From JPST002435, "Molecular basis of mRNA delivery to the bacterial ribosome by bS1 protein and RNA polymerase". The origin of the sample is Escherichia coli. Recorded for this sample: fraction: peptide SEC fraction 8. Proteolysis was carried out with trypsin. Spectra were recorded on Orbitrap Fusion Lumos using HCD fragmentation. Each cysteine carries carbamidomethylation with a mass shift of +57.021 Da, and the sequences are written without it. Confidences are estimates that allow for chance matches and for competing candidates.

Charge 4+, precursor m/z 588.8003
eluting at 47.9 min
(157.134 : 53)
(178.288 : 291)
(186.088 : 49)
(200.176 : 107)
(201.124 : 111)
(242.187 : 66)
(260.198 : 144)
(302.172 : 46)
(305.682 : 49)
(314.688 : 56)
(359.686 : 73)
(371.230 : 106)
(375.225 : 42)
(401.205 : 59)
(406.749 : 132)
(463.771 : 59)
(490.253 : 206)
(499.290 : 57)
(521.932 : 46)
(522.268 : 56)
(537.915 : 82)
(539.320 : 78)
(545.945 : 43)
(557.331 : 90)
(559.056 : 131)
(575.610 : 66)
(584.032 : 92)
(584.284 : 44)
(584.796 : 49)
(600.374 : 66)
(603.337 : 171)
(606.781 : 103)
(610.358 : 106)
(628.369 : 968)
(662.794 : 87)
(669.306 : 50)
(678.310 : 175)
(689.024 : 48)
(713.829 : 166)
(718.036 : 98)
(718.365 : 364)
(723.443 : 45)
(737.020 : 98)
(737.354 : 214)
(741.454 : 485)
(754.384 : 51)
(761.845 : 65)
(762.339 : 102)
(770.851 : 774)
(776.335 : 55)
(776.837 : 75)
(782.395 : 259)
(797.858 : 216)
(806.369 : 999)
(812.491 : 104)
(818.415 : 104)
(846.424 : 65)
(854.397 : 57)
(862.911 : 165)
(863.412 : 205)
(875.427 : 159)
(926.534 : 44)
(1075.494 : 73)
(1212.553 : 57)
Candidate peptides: {"KVLESAIANAE(+14.02)HNDGADIDDLK": 0.90}
Mods: methylation on E11
Molecular formula: C99H162N28O38
Mass error: +4.9 ppm
Matched intensity: 82%
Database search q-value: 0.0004
From protein: Large ribosomal subunit protein uL22 (rplV, P61177)
Organism: Escherichia coli
Precursor neutral mass: 2351.172 Da
Labelled peaks:
  260.20 y2 +LK
  375.23 y3 +D
  490.25 y4 +D
  603.34 y5 +I
  302.17 y5^2
  718.37 y6 +D
  359.69 y6^2
  846.42 y8 +GA
  1075.49 y10 +ND
  1212.55 y11 +H
  606.78 y11^2
  678.31 y12^2 +E(+14.02)
  713.83 y13^2 +A
  770.85 y14^2 +N
  806.37 y15^2 +A
  537.92 y15^3
  862.91 y16^2 +I
  575.61 y16^3
  557.33 b5
  628.37 b6 +A
  314.69 b6^2
  741.45 b7 +I
  371.23 b7^2
  812.49 b8 +A
  406.75 b8^2
  926.53 b9 +N
  463.77 b9^2
  499.29 b10^2 +A
  782.40 b15^2
  521.93 b15^3
  875.43 b17^2 +AD
  242.19 y2-H2O
  669.31 y12-H2O^2
  761.85 y14-H2O^2
  762.34 y14-NH3^2
  797.86 y15-NH3^2
  854.40 y16-NH3^2
  539.32 b5-H2O
  610.36 b6-H2O
  305.68 b6-H2O^2
  723.44 b7-H2O
  200.18 a2
  600.37 a6
  186.09 internal-AN
  401.21 internal-LESA
  522.27 b15^3 isotope
  863.41 y16^2 isotope